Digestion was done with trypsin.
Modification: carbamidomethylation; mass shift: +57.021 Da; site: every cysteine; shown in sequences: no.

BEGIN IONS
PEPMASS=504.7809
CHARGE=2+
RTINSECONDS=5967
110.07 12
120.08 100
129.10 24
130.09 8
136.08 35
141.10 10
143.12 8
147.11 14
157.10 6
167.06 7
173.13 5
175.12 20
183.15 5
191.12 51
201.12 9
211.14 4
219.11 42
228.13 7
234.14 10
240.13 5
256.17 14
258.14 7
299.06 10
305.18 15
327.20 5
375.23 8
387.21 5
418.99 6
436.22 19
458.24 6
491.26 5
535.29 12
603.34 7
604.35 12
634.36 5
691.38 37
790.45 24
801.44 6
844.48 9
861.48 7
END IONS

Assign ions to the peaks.
147.11	y1 +K
234.14	y2 +S
305.18	y3 +A
436.22	y4 +M
535.29	y5 +V
634.36	y6 +V
691.38	y7 +G
790.45	y8 +V
861.48	y9 +A
219.11	b2 +FA
129.10	y1-H2O
130.09	y1-NH3
191.12	a2
157.10	internal VG
228.13	internal AVG
256.17	internal VGV
327.20	internal AVGV
387.21	internal GVVM
120.08	imm F

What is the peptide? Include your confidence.
  FAVGVVMASK 0.99

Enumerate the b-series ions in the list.
b2.

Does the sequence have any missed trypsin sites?
Zero missed sites.

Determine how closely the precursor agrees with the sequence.
The m/z calculates to 504.7810, so the error is -0.1 ppm.